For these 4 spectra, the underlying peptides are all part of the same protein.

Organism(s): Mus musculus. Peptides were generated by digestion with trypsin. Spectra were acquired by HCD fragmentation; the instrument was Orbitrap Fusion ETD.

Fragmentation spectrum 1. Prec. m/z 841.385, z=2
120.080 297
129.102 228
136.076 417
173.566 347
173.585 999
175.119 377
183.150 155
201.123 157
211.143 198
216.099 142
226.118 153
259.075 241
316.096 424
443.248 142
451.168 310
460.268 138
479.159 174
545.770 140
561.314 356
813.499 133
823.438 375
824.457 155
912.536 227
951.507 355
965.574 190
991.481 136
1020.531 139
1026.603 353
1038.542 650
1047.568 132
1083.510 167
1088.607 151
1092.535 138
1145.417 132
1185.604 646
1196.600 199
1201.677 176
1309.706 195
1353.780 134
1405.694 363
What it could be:
1) EM[Oxidation]GYFSQYVTWVR, 99%
Peak identities: 1038.542 y8; 1185.604 y9; 316.096 b3-H2O; 136.076 imm(Y); 175.119 y1; 823.438 y6; 1405.694 y11; 561.314 y4; 951.507 y7; 120.080 imm(F); 259.075 b2-H2O; 479.159 b4-H2O; 201.123 int(VT); 216.099 int(SQ); 1020.531 y8-H2O; 460.268 y3

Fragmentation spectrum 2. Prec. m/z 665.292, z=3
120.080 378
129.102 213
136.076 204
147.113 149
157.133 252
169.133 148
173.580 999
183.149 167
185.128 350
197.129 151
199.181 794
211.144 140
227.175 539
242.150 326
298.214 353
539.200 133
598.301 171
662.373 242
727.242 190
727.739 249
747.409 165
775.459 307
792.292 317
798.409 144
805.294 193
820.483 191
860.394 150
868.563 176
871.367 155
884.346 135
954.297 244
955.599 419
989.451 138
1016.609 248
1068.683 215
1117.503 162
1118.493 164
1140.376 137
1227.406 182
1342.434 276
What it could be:
1) LLALLQDSWC[Methylthio]HEENC[Methylthio]K, 99%
Peak identities: 199.181 a2; 227.175 b2; 298.214 b3; 792.292 y12^2+; 1342.434 y10; 727.739 y11-NH3^2+ isotope; 954.297 y7; 129.102 y1-H2O; 805.294 y6; 727.242 y11-NH3^2+; 1227.406 y9; 147.113 y1; 1140.376 y8; 884.346 y14^2+; 539.200 y4

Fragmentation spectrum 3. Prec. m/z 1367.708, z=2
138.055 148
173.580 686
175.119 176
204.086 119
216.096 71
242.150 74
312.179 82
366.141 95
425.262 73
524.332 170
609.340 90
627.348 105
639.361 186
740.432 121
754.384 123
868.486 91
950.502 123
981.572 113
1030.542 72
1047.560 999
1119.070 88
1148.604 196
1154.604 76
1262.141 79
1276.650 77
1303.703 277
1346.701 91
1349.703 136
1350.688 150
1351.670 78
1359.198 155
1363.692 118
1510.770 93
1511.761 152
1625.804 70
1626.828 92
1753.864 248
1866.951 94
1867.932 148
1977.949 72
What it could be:
1) VLSQAGALQLGADFSQTPPVDDVLHR, 99%
Peak identities: 1047.560 y9; 1753.864 y16; 1148.604 y10; 639.361 y5; 175.119 y1; 524.332 y4; 1359.198 parent-NH3^2+; 1511.761 y13 isotope; 754.384 y6; 950.502 y8; 740.432 b8; 1363.692 y12; 981.572 b10; 627.348 b7; 1866.951 y17; 1510.770 y13; 868.486 b9; 609.340 b7-H2O; 312.179 y2; 1276.650 y11; 242.150 int(LQ); 425.262 y3; 1030.542 y9-NH3; 1977.949 y18-NH3; 216.096 int(SQ); 1625.804 y14

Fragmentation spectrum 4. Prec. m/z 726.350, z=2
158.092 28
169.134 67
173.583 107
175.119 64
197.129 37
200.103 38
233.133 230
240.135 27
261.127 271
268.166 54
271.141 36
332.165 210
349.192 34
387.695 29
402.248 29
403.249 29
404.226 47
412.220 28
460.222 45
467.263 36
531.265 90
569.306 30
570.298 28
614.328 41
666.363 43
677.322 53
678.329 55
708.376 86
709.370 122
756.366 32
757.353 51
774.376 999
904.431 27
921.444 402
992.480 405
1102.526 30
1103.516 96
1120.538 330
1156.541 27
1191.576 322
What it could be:
1) M[Oxidation]LAQAFPGSEAASR, 99%
Peak identities: 774.376 y8; 992.480 y10; 921.444 y9; 1120.538 y11; 1191.576 y12; 261.127 b2; 233.133 a2; 332.165 b3; 1103.516 y11-NH3; 531.265 b5; 175.119 y1; 678.329 b6; 268.166 b3-CH4SO; 677.322 y7; 757.353 y8-NH3; 404.226 y4; 460.222 b4; 614.328 b6-CH4SO; 200.103 int(AQ); 197.129 b2-CH4SO; 467.263 b5-CH4SO; 271.141 int(AQA); 756.366 y8-H2O; 1102.526 y11-H2O; 387.695 y8^2+; 158.092 y1-NH3

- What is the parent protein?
  Prominin-2 (Prom2, Q3UUY6).

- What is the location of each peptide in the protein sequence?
  LLALLQDSWCHEENCK (294-309), VLSQAGALQLGADFSQTPPVDDVLHR (311-336), MLAQAFPGSEAASR (387-400), EMGYFSQYVTWVR (735-747).

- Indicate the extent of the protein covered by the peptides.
  Together they cover 69 out of 835 residues (8%).